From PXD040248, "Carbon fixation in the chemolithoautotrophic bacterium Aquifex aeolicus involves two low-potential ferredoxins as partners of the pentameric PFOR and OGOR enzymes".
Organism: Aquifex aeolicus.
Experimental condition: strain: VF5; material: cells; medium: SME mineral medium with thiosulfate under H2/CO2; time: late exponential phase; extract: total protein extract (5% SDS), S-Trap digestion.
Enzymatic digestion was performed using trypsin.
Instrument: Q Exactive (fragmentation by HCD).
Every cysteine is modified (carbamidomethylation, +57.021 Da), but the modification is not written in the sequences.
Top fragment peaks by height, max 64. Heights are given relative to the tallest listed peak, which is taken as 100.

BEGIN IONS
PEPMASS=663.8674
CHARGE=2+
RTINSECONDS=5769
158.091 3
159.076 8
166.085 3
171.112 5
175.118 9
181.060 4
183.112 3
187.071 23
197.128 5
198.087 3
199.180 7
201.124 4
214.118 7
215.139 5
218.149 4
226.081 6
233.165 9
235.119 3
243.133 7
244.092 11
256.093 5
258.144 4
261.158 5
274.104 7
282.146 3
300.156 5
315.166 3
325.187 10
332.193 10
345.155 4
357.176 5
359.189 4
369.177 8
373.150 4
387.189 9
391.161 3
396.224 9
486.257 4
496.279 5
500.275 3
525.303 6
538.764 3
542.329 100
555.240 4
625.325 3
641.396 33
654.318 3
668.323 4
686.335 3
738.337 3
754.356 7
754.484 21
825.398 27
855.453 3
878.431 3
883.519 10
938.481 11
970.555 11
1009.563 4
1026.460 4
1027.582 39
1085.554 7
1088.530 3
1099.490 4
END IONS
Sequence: GEIGSEIVPLNAK, very strong, 99%
Calculated monoisotopic mass: 1325.7191 Da
Mass error: +0.9 ppm
Intensity explained: 66%
Protein: Methylthioribose-1-phosphate isomerase (mtnA, O67879)
Location: 253-265
Precursor neutral mass: 1325.720 Da
Termini: one end was not made by the enzyme
Stretches of unproven order: G1-E2, P9-L10, A12-K13
Fragment matches:
| m/z | ion |
|---|---|
| 159.076 | a2 |
| 171.112 | IG internal |
| 187.071 | b2 |
| 197.128 | VP internal |
| 201.124 | y2-NH3 |
| 215.139 | EI-CO internal |
| 218.149 | y2 |
| 243.133 | EI internal |
| 256.093 | GSE-H2O internal |
| 258.144 | IGS internal |
| 274.104 | GSE internal |
| 282.146 | b3-H2O |
| 300.156 | b3 |
| 315.166 | y3-NH3 |
| 325.187 | PLN internal |
| 332.193 | y3 |
| 357.176 | b4 |
| 387.189 | EIGS internal |
| 396.224 | PLNA internal |
| 525.303 | y5-NH3 |
| 542.329 | y5 |
| 555.240 | b6-H2O |
| 641.396 | y6 |
| 668.323 | b7-H2O |
| 686.335 | b7 |
| 754.484 | y7 |
| 883.519 | y8 |
| 970.555 | y9 |
| 1009.563 | y10-H2O |
| 1027.582 | y10 |